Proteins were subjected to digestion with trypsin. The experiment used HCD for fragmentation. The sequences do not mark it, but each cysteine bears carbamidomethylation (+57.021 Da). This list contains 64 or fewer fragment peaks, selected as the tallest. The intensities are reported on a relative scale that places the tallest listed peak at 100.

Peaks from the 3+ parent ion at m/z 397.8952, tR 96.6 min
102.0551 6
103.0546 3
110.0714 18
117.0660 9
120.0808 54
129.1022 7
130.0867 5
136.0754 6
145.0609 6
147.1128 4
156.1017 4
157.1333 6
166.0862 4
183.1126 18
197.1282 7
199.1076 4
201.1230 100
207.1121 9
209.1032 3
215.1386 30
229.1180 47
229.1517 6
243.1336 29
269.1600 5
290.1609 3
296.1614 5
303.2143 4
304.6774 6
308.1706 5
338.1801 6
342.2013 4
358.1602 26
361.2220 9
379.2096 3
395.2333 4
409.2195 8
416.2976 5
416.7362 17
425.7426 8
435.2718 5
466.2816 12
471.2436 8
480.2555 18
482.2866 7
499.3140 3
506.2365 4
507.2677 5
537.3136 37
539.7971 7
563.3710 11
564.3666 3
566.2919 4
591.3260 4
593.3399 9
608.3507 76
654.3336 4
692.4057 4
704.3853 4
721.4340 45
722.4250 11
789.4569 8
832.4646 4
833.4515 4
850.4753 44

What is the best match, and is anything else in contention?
{"LDIEIAAYRK": "99%"}

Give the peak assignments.
147.11,y1
303.21,y2
466.28,y3
537.31,y4
269.16,y4^2
608.35,y5
304.68,y5^2
721.43,y6
361.22,y6^2
850.48,y7
425.74,y7^2
482.29,y8^2
539.80,y9^2
229.12,b2
342.20,b3
471.24,b4
129.10,y1-H2O
130.09,y1-NH3
591.33,y5-NH3
296.16,y5-NH3^2
832.46,y7-H2O
833.45,y7-NH3
416.74,y7-H2O^2
201.12,a2
215.14,internal IE-CO
243.13,internal IE
358.16,internal DIE
102.06,imm(E)
136.08,imm(Y)

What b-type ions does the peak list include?
b2, b3 and b4.

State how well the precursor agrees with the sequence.
We calculate m/z 397.8959, so the error is -1.8 ppm.

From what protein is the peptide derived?
Alpha-internexin (INA, Q16352), residues 389 to 398 (shared; other genes: 3).